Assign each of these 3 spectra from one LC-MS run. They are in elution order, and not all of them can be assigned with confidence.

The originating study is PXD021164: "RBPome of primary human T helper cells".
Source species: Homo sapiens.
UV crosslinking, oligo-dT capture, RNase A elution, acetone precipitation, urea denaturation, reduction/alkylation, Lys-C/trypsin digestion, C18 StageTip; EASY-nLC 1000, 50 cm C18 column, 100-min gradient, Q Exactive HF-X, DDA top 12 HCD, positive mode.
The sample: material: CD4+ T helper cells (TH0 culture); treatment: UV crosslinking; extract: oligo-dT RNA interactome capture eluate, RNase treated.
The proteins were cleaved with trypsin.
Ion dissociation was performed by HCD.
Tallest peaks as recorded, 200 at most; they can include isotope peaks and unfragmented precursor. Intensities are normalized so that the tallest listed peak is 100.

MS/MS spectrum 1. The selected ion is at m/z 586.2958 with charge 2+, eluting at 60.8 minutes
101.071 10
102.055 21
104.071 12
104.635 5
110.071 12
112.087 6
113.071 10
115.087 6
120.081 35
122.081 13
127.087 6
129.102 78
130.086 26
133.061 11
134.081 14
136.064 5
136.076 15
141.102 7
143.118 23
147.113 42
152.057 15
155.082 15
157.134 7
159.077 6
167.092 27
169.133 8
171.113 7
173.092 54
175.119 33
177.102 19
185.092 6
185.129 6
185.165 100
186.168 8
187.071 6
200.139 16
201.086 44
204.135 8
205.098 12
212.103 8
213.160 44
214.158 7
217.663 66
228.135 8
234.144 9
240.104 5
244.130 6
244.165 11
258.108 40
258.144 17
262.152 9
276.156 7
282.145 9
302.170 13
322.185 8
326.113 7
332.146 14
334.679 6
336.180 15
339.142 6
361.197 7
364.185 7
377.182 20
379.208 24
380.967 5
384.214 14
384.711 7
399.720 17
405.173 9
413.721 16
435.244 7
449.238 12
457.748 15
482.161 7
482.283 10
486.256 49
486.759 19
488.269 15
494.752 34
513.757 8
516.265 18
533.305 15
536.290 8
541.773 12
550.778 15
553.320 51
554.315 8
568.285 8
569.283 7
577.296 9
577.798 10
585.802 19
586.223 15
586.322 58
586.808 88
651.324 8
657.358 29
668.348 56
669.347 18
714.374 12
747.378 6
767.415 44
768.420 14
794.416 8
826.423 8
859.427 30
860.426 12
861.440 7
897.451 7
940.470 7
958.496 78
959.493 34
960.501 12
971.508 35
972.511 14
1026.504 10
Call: AEGFVDALH[Carbamidomethyl]R - 75%; alternatively something unlisted - 25%
Annotation: y5+ = 668.348 | a2+ = 173.092 | y4+ = 553.320 | y8++ = 486.256 | y6+ = 767.415 | b2+ = 201.086 | b3+ = 258.108 | y8+ = 971.508 | imm F = 120.081 | y1+ = 175.119 | int. ALH[Carbamidomethyl] = 379.208 | imm E = 102.055 | a4+ = 377.182 | y8++ 13C = 486.759 | y5+ 13C = 669.347 | y7++ = 457.748 | y9++ = 550.778 | y6+ 13C = 768.420 | y8+ 13C = 972.511 | y6++ = 384.214 | imm H = 110.071 | y9-H2O++ = 541.773 | y3+ = 482.283 | precursor-H2O++ 13C = 577.798 | precursor-H2O++ = 577.296 | b4+ = 405.173 | y5-NH3+ = 651.324 | y4-NH3+ = 536.290 | y7-NH3+ = 897.451 | imm R-NH3 = 112.087 | y5++ = 334.679

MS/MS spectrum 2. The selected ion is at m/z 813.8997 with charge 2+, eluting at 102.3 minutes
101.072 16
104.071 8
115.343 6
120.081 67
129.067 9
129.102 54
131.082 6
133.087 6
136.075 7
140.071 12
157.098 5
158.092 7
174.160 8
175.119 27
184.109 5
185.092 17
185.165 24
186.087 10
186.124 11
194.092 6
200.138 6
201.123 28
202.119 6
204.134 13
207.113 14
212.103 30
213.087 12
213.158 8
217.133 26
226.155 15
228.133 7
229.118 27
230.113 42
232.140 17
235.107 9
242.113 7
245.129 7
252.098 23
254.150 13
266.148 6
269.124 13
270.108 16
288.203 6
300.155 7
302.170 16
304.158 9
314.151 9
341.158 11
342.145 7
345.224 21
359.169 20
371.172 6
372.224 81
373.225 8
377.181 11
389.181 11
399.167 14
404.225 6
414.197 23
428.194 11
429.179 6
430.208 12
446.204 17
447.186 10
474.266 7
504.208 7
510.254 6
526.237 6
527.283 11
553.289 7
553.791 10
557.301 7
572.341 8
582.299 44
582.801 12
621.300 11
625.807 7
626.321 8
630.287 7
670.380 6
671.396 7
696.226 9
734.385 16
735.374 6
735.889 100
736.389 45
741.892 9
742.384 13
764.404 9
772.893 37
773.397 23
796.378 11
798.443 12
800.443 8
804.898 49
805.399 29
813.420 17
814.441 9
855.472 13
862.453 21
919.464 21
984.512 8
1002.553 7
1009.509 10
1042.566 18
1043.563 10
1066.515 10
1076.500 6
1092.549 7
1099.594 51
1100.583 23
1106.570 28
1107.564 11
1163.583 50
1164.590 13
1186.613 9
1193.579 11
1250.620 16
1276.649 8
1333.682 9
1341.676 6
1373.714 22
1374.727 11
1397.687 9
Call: QTFSPFGQIM[Oxidation]E[Carbamidomethyl]IR - 45%; alternatively something unlisted - 55%
Annotation: imm F = 120.081 | y9-CH4SO+ = 1099.594 | y9+ = 1163.583 | precursor-H2O++ = 804.898 | y9++ = 582.299 | b2+ = 230.113 | b2-H2O+ = 212.103 | precursor-H2O++ 13C = 805.399 | y1+ = 175.119 | y7+ = 919.464 | b3-H2O+ = 359.169 | b4-H2O+ = 446.204 | y10+ = 1250.620 | y5+ = 734.385 | a1+ = 101.072 | y9+ 13C = 1164.590 | y7-CH4SO+ = 855.472 | y9++ 13C = 582.801 | b2-NH3+ = 213.087 | y6-CH4SO+ = 798.443 | int. PFGQ = 430.208 | b3+ = 377.181 | y4+ = 621.300 | int. QIM[Oxidation] = 389.181 | b4-NH3+ = 447.186 | y11+ = 1397.687 | y11-CH4SO+ = 1333.682 | y10-CH4SO+ = 1186.613 | y4-CH4SO+ = 557.301 | y3+ = 474.266 | y1-NH3+ = 158.092 | y10++ = 625.807 | a2+ = 202.119 | y2+ = 288.203

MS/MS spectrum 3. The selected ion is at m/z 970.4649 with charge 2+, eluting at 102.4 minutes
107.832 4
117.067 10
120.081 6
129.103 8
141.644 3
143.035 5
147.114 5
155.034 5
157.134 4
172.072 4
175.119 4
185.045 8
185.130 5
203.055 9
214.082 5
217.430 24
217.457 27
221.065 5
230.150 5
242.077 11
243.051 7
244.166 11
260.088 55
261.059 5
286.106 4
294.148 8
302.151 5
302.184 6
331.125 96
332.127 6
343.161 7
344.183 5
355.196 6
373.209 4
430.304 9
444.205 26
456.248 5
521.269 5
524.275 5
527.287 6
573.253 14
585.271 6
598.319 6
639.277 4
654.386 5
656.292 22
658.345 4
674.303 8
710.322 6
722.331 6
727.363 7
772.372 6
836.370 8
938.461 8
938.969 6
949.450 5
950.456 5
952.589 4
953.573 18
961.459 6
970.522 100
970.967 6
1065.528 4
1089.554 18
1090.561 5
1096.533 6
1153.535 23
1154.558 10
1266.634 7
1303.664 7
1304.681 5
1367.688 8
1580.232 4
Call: [Carbamidomethyl]-SDALETLGFLNHYQM[Oxidation]K - 70%; alternatively something unlisted - 30%
Annotation: b3+ = 331.125 | b2+ = 260.088 | b4+ = 444.205 | y9+ = 1153.535 | b6-H2O+ = 656.292 | y9-CH4SO+ = 1089.554 | b5+ = 573.253 | b2-H2O+ = 242.077 | a1+ = 117.067 | precursor-CH4SO++ = 938.461 | y11+ = 1367.688 | b6+ = 674.303 | y1-H2O+ = 129.103 | y6+ = 836.370 | y2+ = 294.148 | y10+ = 1266.634 | imm F = 120.081 | y5+ = 722.331 | y8+ = 1096.533 | y4+ = 585.271 | b3+ 13C = 332.127 | precursor-CH4SO++ 13C = 938.969 | precursor-H2O++ = 961.459 | y6-CH4SO+ = 772.372 | y4-CH4SO+ = 521.269 | int. LET = 344.183 | int. AL = 185.130 | y1+ = 147.114 | y7+ = 949.450 | y9-CH4SO+ 13C = 1090.561 | y2-CH4SO+ = 230.150 | y7+ 13C = 950.456 | int. AL-CO = 157.134